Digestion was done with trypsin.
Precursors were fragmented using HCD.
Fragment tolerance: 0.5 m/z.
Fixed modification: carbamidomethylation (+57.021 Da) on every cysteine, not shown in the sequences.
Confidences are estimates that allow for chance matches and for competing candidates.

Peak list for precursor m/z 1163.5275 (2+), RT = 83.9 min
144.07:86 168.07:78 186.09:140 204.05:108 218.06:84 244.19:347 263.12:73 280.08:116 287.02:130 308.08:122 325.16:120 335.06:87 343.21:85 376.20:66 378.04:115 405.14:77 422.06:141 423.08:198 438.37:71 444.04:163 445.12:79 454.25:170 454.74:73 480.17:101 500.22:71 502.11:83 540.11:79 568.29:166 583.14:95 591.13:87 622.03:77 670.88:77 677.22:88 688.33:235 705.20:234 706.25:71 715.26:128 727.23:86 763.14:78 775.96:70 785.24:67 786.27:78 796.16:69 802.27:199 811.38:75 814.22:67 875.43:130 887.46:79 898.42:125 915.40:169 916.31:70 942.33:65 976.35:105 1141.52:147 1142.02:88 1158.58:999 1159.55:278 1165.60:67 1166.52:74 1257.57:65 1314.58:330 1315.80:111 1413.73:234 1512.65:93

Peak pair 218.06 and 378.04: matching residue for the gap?
They sit 159.98 apart, and that matches cysteine (C) with carbamidomethylation (residue mass 160.03).

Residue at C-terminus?
K (lysine).

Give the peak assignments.
1158.58 y9+; 244.19 y2+; 1314.58 y11+; 1159.55 y9+ isotope; 1413.73 y12+; 454.25 y4+; 568.29 y5+; 1141.52 y9-NH3+; 875.43 y7+; 715.26 y6+; 378.04 b3+; 1512.65 y13+; 727.23 b6+; 218.06 b2+; 786.27 a7+; 622.03 b5-H2O+; 796.16 b7-H2O+; 814.22 b7+; 1257.57 y10+

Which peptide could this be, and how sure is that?
GCCFDSSVVGVPWCFNPLPK, probability 0.99

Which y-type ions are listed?
y2, y4, y5, y6, y7, y9, y10, y11, y12 and y13.